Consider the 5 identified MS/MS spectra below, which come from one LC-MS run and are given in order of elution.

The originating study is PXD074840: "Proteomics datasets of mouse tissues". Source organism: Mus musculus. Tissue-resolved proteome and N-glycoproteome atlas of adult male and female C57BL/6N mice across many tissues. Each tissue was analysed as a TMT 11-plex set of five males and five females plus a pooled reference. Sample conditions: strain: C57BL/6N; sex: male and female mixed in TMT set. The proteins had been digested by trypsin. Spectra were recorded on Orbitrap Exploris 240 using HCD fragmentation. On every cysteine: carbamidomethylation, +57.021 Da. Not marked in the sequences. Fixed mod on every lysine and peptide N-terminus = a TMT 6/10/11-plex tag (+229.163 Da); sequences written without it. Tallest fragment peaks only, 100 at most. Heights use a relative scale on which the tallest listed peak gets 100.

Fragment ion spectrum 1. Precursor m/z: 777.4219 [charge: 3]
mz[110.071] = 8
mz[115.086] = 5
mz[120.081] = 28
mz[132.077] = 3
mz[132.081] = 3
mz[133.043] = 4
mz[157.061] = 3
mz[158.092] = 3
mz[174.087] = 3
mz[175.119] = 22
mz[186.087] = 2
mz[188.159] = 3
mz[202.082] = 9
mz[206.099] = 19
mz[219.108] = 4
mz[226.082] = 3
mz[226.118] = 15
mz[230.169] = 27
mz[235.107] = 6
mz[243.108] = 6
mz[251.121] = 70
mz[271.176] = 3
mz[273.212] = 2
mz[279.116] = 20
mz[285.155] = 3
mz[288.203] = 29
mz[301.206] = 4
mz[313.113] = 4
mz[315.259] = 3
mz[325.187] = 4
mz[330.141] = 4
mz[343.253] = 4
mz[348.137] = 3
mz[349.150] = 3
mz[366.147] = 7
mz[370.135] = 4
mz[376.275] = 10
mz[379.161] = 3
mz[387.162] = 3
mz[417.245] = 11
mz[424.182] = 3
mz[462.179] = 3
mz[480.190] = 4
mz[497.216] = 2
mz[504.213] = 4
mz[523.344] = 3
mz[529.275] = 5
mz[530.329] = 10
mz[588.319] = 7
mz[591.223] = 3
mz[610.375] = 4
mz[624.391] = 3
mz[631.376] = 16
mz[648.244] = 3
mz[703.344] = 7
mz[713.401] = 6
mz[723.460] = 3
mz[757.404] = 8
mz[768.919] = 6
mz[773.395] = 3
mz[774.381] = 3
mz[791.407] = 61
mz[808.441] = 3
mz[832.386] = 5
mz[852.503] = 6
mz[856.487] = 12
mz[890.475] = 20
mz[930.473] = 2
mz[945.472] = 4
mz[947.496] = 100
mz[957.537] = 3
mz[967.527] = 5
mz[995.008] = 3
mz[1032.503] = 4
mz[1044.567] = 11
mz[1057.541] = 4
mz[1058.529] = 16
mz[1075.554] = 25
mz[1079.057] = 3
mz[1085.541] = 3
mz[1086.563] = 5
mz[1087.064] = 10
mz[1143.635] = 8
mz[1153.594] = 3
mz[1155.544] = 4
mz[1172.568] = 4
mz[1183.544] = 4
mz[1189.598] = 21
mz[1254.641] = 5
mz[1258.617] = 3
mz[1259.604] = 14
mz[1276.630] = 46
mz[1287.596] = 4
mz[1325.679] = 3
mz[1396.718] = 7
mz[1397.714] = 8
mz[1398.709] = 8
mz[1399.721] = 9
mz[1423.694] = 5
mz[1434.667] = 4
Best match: LGEGEGSMTKEEFTK
Match confidence: 0.90
Competing matches: none
Assignments: imm. F at 120.081, tag ion at 230.169, a1 at 315.259, b1 at 343.253, y1 at 376.275, y3 at 624.391, y10++ at 808.441

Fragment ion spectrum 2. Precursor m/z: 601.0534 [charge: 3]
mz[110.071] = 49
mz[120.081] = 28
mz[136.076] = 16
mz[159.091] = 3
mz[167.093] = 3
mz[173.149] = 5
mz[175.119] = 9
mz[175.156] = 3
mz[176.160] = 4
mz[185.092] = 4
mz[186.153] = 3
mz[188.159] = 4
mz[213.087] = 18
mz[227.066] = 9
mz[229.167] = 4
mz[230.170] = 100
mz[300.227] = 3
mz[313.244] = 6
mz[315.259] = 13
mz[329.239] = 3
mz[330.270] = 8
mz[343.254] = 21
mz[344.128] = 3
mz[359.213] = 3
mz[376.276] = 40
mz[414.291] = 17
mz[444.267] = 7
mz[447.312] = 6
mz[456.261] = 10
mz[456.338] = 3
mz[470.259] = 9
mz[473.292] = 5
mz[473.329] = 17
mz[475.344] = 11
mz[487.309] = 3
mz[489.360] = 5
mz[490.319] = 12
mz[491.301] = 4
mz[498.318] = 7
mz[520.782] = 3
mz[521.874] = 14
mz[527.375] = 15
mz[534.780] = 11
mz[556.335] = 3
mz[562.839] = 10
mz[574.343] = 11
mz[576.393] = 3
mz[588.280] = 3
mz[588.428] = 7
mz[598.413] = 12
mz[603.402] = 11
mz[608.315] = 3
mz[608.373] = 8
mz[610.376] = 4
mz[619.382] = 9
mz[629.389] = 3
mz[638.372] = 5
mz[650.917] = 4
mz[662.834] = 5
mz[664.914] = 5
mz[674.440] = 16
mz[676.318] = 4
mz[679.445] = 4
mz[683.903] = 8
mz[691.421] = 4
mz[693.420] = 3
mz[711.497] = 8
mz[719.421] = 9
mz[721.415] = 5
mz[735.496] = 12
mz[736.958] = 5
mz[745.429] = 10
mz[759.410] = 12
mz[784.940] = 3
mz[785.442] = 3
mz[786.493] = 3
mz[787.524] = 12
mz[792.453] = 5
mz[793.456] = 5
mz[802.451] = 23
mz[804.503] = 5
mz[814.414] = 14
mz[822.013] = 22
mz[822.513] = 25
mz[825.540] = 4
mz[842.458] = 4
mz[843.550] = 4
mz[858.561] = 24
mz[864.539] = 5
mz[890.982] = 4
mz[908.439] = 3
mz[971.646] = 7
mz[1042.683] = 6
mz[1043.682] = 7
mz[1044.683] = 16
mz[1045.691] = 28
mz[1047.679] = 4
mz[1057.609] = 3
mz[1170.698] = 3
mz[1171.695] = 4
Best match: VDISDVKIPK
Match confidence: 0.90
Competing matches: none
Assignments: tag ion at 230.170, b1 at 329.239, y1 at 376.276, b2 at 444.267, y2 at 473.329, y5++ at 521.874, b7++ at 608.373, b8++ at 664.914, y8++ at 679.445, y9++ at 736.958, b5 at 759.410
Looks chimeric with: LISSDGHEFIVK, charge 3, m/z 601.69; its peaks: b2 at 456.338, y2 at 475.344, y3 at 588.428, y4 at 735.496, b5 at 745.429, b6 at 802.451, y5 at 864.539

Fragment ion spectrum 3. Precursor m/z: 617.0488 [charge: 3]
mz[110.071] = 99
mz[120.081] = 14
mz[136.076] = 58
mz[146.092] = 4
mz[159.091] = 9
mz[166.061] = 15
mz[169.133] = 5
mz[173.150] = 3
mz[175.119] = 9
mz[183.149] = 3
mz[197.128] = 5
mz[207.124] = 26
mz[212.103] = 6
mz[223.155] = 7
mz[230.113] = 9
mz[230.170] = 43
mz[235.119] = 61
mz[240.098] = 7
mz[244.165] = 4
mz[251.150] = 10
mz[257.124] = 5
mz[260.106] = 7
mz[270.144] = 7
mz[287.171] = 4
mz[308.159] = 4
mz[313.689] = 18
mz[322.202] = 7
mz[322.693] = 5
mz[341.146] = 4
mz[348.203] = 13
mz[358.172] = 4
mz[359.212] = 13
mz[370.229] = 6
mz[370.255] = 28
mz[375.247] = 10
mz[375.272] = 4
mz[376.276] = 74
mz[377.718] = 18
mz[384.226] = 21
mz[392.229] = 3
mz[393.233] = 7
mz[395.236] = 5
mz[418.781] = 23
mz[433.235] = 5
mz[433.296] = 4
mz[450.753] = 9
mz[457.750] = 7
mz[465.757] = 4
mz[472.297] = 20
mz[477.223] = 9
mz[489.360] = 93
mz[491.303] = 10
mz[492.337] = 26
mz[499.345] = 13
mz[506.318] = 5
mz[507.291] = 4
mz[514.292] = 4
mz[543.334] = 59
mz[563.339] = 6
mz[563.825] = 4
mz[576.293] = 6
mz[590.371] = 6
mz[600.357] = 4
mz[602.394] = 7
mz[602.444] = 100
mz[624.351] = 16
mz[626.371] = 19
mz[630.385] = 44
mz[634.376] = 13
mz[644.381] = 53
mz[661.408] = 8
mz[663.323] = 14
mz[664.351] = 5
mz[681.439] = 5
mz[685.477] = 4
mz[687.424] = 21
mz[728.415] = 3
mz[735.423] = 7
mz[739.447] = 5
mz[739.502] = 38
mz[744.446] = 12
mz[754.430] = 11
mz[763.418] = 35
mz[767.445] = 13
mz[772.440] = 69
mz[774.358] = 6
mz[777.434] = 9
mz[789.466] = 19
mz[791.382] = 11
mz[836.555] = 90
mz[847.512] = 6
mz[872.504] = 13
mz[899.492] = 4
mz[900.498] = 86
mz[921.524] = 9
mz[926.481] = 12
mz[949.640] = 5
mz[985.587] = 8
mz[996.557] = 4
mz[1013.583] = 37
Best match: ELATQQLPHLLK
Match confidence: 0.99
Competing matches: none
Assignments: imm. H at 110.071, internal PH-CO at 207.124, internal TQ-H2O at 212.103, internal HL-CO at 223.155, internal TQ at 230.113, tag ion at 230.170, internal PH at 235.119, internal HL at 251.150, internal QQ at 257.124, internal LPH at 348.203, internal TQQ at 358.172, b1 at 359.212, y4++ at 370.255, y1 at 376.276, y5++ at 418.781, b2 at 472.297, y2 at 489.360, b3 at 543.334, y3 at 602.444, b9++ at 624.351, b4-H2O at 626.371, b4 at 644.381, y4 at 739.502, a5 at 744.446, b5-H2O at 754.430, b5 at 772.440, y5 at 836.555, a6 at 872.504, b6 at 900.498, y6 at 949.640, a7 at 985.587, b7-NH3 at 996.557, b7 at 1013.583
Looks chimeric with: YLGAEYMQSVGNMR, charge 3, m/z 616.64; its peaks: y1 at 175.119, y4 at 477.223, b2 at 506.318, b3 at 563.339, y5 at 576.293, b4 at 634.376, y6 at 663.323, b5 at 763.418, y7 at 791.382, b6 at 926.481

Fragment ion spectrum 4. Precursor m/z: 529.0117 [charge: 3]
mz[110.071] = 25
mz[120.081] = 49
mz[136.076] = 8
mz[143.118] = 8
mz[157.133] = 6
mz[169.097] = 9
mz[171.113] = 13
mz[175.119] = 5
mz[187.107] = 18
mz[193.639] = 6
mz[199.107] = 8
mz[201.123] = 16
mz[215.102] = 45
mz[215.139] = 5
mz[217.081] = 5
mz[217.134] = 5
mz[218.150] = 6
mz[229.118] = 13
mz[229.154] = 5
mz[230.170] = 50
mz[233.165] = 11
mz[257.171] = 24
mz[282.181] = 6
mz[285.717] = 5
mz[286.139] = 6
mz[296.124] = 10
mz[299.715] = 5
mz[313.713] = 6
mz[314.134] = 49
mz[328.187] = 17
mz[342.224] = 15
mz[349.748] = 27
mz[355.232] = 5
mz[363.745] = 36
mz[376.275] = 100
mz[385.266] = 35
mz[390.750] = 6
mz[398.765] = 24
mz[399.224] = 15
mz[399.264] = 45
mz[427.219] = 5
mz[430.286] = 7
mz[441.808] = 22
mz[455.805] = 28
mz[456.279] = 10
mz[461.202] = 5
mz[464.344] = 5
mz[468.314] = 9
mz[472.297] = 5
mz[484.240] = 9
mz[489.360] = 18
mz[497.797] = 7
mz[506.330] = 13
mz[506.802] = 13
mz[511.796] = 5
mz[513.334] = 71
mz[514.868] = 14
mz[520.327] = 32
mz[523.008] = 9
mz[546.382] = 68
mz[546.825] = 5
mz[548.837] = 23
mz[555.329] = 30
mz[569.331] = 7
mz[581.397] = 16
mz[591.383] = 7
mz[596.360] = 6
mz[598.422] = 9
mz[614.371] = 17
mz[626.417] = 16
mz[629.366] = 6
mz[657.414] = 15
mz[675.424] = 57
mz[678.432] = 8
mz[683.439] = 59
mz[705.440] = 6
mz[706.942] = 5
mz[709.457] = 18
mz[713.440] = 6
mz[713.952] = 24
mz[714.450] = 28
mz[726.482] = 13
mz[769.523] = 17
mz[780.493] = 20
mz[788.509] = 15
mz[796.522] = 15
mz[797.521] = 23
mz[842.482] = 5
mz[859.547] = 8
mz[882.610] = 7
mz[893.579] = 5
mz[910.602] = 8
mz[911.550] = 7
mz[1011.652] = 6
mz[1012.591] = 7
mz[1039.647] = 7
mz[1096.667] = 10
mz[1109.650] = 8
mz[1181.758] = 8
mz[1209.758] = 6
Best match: RVLQALEGLK
Match confidence: 0.99
Competing matches: none
Assignments: b1++ at 193.639, tag ion at 230.170, b3++ at 299.715, b4-NH3++ at 355.232, b4++ at 363.745, y1 at 376.275, b5-NH3++ at 390.750, b5++ at 399.264, b6++ at 455.805, b2-NH3 at 468.314, y2 at 489.360, b7++ at 520.327, precursor-H2O+++ at 523.008, y3 at 546.382, b8++ at 548.837, b3-NH3 at 581.397, y9-H2O++ at 591.383, b3 at 598.422, y4-H2O at 657.414, y4 at 675.424, b4-NH3 at 709.457, b4 at 726.482, a5 at 769.523, b5-NH3 at 780.493, y5 at 788.509, b5 at 797.521, y6 at 859.547, a6 at 882.610, b6-NH3 at 893.579, b6 at 910.602, a7 at 1011.652, b7 at 1039.647, b8 at 1096.667, a9 at 1181.758, b9 at 1209.758

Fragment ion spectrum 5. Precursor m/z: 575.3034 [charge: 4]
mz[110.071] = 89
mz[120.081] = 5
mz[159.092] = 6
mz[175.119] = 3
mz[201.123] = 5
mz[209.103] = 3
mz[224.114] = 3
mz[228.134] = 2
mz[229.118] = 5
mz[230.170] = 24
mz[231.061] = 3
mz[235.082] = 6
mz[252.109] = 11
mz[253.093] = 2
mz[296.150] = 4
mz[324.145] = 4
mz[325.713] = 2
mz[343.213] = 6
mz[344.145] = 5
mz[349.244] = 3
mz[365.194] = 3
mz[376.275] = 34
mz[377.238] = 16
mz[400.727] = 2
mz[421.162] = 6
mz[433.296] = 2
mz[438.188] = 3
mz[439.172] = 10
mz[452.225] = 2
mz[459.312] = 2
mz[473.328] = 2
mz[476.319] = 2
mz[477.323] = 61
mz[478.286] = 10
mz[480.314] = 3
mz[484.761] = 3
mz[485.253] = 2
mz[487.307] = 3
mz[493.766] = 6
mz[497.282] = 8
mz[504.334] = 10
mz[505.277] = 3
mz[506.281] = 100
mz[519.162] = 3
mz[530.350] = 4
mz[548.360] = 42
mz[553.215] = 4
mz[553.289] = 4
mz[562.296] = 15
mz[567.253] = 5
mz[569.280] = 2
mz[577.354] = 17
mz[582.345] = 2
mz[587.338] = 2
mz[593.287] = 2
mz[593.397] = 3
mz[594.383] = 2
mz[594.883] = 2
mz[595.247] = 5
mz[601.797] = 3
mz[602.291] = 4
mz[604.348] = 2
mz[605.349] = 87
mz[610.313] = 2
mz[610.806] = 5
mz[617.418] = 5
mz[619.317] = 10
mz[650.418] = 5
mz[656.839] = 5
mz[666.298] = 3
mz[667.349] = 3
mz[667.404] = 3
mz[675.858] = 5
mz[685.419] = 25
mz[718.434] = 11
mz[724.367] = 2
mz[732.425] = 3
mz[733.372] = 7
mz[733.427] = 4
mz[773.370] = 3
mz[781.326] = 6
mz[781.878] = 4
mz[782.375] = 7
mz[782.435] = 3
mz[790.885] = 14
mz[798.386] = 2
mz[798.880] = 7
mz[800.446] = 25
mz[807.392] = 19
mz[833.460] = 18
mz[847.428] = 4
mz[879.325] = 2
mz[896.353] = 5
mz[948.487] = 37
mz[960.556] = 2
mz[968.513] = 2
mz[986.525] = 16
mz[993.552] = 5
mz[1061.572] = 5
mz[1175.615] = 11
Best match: FEVIDDLNHWDHATK
Match confidence: 0.99
Competing matches: none
Assignments: imm. H at 110.071, imm. F at 120.081, imm. W at 159.092, internal EV-CO at 201.123, internal HA at 209.103, internal NH-CO at 224.114, internal LN at 228.134, internal EV at 229.118, tag ion at 230.170, internal DD at 231.061, internal NH at 252.109, internal DH at 253.093, internal HW-CO at 296.150, internal HW at 324.145, y4++ at 343.213, internal IDD at 344.145, a1 at 349.244, internal LNH at 365.194, y1 at 376.275, b1 at 377.238, y5++ at 400.727, internal NHW at 438.188, internal HWD at 439.172, y2-H2O at 459.312, y2 at 477.323, a2 at 478.286, y6-H2O++ at 484.761, y6-NH3++ at 485.253, y6++ at 493.766, b2 at 506.281, y3-H2O at 530.350, y3 at 548.360, internal NHWD at 553.215, y7-H2O++ at 553.289, y7++ at 562.296, a3 at 577.354, b3-H2O at 587.338, b3 at 605.349, y8-H2O++ at 610.313, y8-NH3++ at 610.806, y8++ at 619.317, b9++ at 656.839, y9-NH3++ at 667.349, y4-H2O at 667.404, y9++ at 675.858, y4 at 685.419, b4 at 718.434, y10-H2O++ at 724.367, y10++ at 733.372, y11-H2O++ at 781.878, y11-NH3++ at 782.375, y5-H2O at 782.435, y11++ at 790.885, b11-H2O++ at 798.386, b11-NH3++ at 798.880, y5 at 800.446, b11++ at 807.392, b5 at 833.460, y12++ at 847.428, b6 at 948.487, y6-H2O at 968.513, y6 at 986.525, b7 at 1061.572, b8 at 1175.615